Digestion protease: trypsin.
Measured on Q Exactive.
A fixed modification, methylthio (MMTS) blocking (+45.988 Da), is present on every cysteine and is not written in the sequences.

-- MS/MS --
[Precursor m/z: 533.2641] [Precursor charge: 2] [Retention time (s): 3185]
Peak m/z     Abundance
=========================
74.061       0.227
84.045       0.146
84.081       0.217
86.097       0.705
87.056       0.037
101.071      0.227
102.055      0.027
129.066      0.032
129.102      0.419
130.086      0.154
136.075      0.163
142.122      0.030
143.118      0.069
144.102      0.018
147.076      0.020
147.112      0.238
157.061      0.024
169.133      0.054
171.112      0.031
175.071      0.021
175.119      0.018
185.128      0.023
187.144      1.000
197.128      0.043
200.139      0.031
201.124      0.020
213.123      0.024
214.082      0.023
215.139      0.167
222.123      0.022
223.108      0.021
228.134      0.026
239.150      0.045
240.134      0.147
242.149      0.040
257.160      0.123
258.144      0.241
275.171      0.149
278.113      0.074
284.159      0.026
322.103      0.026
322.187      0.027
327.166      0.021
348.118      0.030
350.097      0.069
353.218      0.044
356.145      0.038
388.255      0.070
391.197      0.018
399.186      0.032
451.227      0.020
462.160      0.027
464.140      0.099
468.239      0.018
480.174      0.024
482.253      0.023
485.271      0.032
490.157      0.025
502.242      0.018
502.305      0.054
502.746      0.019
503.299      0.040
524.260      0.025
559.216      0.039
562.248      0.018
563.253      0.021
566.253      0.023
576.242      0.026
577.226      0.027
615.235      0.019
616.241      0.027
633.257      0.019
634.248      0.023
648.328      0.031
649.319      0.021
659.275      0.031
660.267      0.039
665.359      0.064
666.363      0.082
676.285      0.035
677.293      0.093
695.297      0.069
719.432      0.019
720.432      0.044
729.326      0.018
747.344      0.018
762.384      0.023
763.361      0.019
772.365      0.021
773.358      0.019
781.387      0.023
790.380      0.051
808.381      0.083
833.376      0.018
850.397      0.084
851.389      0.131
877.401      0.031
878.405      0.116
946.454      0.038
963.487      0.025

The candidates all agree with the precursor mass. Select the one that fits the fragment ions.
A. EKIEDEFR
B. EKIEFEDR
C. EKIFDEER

A. Count of matched b and y ions: 7 for A, 5 for B and 4 for C.

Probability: 99%
Assigned peaks: 86.10 (immonium L/I), 258.14 (b2), 84.08 (immonium K-NH3), 240.13 (b2-H2O), 84.05 (immonium E-H2O), 677.29 (y5-H2O), 808.38 (y6), 695.30 (y5), 353.22 (b3-H2O), 322.19 (y2), 102.06 (a1), 524.26 (precursor-H2O^2), 482.25 (b4-H2O), 566.25 (y4), 451.23 (y3), 175.12 (y1)